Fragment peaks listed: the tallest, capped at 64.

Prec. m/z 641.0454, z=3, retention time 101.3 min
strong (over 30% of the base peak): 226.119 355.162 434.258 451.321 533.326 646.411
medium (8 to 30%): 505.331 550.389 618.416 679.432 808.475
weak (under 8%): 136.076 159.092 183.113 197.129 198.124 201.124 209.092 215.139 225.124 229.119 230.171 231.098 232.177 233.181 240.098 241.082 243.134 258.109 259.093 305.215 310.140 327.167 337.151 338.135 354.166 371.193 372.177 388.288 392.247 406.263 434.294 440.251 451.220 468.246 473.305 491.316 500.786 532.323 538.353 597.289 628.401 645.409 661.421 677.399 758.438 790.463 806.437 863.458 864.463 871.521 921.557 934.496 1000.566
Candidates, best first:
1. (tmtpro)-EVIPQEIEEVK(tmtpro), probability 0.99
Chemical formula: C74[13C]14H147N15[15N]4O27 | Neutral mass: 1920.114 Da | Stretches of unproven order: P4-Q5
Identified fragments: 451.321 = y1, 550.389 = y2, 679.432 = y3, 808.475 = y4, 921.557 = y5, 434.258 = b1, 533.326 = b2, 646.411 = b3, 871.521 = b5, 1000.566 = b6, 434.294 = y1-17, 661.421 = y3-18, 790.463 = y4-18, 628.401 = b3-18, 406.263 = a1, 505.331 = a2, 618.416 = a3, 198.124 = int. PQ-28, 201.124 = int. EV-28, 215.139 = int. EI-28, 225.124 = int. EI-18, 226.119 = int. PQ, 229.119 = int. EV, 231.098 = int. EE-28, 240.098 = int. QE-18, 241.082 = int. EE-18, 243.134 = int. EI, 258.109 = int. QE, 259.093 = int. EE, 337.151 = int. PQE-18, 354.166 = int. EIE-18, 355.162 = int. PQE, 371.193 = int. QEI, 372.177 = int. EIE, 468.246 = int. IPQE, 597.289 = int. PQEIE, 305.215 = cleaved tag

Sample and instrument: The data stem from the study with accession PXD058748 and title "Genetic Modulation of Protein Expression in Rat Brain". Species: Rattus norvegicus. Sample conditions: material: whole brain. Peptides were generated by digestion with trypsin. Which instrument and fragmentation? Orbitrap Fusion and HCD.